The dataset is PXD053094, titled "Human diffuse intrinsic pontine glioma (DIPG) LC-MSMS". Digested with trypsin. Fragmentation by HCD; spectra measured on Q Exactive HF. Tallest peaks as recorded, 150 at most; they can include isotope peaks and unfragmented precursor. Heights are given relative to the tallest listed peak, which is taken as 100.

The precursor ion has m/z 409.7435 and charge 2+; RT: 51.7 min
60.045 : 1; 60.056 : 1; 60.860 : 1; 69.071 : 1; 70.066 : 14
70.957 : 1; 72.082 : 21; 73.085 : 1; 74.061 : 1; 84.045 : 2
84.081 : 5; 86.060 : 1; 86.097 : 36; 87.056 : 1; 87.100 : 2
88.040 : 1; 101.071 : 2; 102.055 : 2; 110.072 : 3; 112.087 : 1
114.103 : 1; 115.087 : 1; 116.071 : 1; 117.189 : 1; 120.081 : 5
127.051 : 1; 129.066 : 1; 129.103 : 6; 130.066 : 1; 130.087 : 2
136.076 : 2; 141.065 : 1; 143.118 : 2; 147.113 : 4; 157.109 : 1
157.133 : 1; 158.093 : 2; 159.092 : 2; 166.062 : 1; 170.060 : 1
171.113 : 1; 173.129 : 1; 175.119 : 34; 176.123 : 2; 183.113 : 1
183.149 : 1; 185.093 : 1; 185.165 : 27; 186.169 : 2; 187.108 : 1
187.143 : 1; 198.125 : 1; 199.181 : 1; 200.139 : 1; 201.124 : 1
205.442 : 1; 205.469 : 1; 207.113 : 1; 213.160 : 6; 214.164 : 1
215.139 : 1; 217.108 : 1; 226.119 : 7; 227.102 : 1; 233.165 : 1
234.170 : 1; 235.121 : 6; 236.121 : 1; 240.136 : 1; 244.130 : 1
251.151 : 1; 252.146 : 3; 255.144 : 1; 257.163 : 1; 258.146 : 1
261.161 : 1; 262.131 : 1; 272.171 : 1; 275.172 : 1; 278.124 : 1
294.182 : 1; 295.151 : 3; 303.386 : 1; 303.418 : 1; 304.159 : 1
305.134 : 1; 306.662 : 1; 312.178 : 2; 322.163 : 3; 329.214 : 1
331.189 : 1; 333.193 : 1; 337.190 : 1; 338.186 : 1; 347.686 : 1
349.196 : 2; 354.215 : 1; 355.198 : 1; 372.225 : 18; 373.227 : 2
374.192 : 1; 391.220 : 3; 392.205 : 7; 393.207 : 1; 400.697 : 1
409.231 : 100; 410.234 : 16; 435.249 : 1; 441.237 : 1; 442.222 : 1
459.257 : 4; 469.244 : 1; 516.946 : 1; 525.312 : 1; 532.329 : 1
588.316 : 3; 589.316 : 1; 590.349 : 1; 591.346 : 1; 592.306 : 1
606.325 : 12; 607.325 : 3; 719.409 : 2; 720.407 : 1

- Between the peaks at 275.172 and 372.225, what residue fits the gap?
  The match is proline (P): gap 97.053, residue mass 97.053.

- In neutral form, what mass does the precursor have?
  A neutral mass of 817.472 Da follows from (m/z − 1.00728) × 2.

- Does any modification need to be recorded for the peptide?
  Modifications to report: none.

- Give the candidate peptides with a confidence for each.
  VIFSPQK
Confidence: firm, 99%
Other contenders: n/a

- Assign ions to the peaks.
  147.113 [y(1) +K], 275.172 [y(2) +Q], 372.225 [y(3) +P], 459.257 [y(4) +S], 606.325 [y(5) +F], 719.409 [y(6) +I], 213.160 [b(2) +VI], 129.103 [y(1)-H2O], 130.087 [y(1)-NH3], 257.163 [y(2)-H2O], 258.146 [y(2)-NH3], 354.215 [y(3)-H2O], 355.198 [y(3)-NH3], 588.316 [y(5)-H2O], 295.151 [y(5)-NH3(2+)], 185.165 [a(2)], 185.093 [internal SP], 198.125 [internal PQ-CO], 226.119 [internal PQ], 233.165 [internal IF-CO], 261.161 [internal IF], 60.045 [immonium S], 70.066 [immonium P], 72.082 [immonium V], 84.045 [immonium Q-NH3], 84.081 [immonium K-NH3], 86.097 [immonium L/I], 101.071 [immonium Q], 120.081 [immonium F], 73.085 [immonium V+i], 87.100 [immonium L/I+i], 186.169 [a(2)+i], 214.164 [b(2)+i], 373.227 [y(3)+i], 589.316 [y(5)-H2O+i], 607.325 [y(5)+i], 720.407 [y(6)+i]